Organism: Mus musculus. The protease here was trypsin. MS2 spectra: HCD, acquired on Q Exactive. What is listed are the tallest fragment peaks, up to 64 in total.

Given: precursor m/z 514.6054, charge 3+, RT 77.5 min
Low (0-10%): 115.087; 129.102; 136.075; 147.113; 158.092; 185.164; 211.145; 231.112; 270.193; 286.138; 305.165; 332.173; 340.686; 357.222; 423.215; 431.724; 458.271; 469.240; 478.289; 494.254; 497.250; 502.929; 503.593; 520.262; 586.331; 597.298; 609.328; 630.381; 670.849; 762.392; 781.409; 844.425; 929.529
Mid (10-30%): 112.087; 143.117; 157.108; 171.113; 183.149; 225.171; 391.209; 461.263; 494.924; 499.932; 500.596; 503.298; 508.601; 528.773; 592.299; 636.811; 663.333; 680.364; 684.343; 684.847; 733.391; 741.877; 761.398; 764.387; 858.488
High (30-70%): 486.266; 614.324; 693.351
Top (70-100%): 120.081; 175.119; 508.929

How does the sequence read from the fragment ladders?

Precursor record: m/z 514.6054 | charge 3+ | neutral mass 1540.794 Da.

From a start of water plus a proton (19.018), the y ions read from the C-terminal end:
y1 175.119: +156.101 = R
y3 478.289: +303.170 = maybe F + R; order not shown
y4 609.328: +131.039 = M
y5 680.364: +71.036 = A
y6 781.409: +101.045 = T
Remaining mass between the last y ion and MH+: 760.39 = a gap, left open

With a proton (1.007) as the starting point, the b ladder from the N-terminus reads:
b2 270.193: +269.186 = maybe L/I + R; order not shown
b3 357.222: +87.029 = S
b4 486.266: +129.044 = E
b5 614.324: +128.058 = Q
b6 761.398: +147.074 = F

The steps fix <gap 269.186>SEQFTAM<gap 303.170>R, where a mass stands for residues that they leave open.

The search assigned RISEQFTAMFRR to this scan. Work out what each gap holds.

269.186 = RI (calculated 269.185)
303.170 = FR (calculated 303.170)
The whole peptide comes to 1540.793 Da, against 1540.794 measured.

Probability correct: 99%
Identified fragments:
ion	m/z
imm. R-NH3	112.087
imm. F	120.081
y1-H2O	157.108
y1-NH3	158.092
y1	175.119
b2	270.193
y4²⁺	305.165
y5-NH3²⁺	332.173
y5²⁺	340.686
b3	357.222
y6²⁺	391.209
b7²⁺	431.724
a4	458.271
y3-NH3	461.263
b4-NH3	469.240
y3	478.289
b4	486.266
p-H2O³⁺	508.601
p-NH3³⁺	508.929
y8-NH3²⁺	520.262
y8²⁺	528.773
a5	586.331
y4-NH3	592.299
b5-NH3	597.298
y4	609.328
b5	614.324
y10²⁺	636.811
y5-NH3	663.333
y5	680.364
b11²⁺	684.343
b11²⁺ isotope	684.847
y11²⁺	693.351
b6	761.398
y6-NH3	764.387
y6	781.409
b7-H2O	844.425